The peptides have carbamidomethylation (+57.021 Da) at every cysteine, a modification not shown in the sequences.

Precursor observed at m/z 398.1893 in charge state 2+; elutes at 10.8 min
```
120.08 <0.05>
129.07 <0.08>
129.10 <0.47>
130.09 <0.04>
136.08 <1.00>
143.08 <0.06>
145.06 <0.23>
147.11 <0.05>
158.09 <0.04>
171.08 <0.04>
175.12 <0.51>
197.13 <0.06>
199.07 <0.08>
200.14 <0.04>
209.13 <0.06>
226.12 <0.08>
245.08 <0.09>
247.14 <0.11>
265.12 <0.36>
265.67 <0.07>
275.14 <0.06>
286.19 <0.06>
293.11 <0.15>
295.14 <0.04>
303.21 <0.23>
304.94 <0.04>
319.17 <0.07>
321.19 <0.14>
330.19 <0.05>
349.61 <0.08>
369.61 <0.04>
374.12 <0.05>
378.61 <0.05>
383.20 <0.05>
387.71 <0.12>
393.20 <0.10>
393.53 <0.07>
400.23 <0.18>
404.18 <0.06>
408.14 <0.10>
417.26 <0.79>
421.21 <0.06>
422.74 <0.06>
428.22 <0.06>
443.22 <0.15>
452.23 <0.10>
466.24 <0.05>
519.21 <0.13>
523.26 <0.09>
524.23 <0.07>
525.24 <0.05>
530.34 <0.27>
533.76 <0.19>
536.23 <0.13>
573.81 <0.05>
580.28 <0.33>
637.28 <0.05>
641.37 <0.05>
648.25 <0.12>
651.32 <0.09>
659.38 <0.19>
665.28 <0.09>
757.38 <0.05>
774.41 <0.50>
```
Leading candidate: SGAGGFGSR
Match confidence: 99%
Other candidates: nothing close
Modifications: none
Formula: C32H50N12O12
Error: -3.9 ppm
Matched intensity: 16%
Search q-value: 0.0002
Residues whose order the peaks leave open: S1-G2, G7-S8
Annotation: immonium F (120.08), b2 (145.06), y1-NH3 (158.09), y1 (175.12), y3 (319.17), y4 (466.24), y5 (523.26), y6 (580.28), y7 (651.32)
Apparently also in the isolation window: KYEDEINKR, charge 3, m/z 398.87; its peaks: y2 (303.21), y3 (417.26), b3 (421.21), y4 (530.34), b4 (536.23), y5 (659.38), b5 (665.28), y6 (774.41)

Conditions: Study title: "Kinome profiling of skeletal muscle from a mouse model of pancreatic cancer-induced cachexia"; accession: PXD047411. Sampled organism(s): Mus musculus. Sample conditions: strain: C57BL/6J; material: quadriceps muscle; extract: multiplexed kinase inhibitor bead enrichment. Enzyme used for proteolysis: trypsin. Instrument: Q Exactive HF; fragmentation: HCD.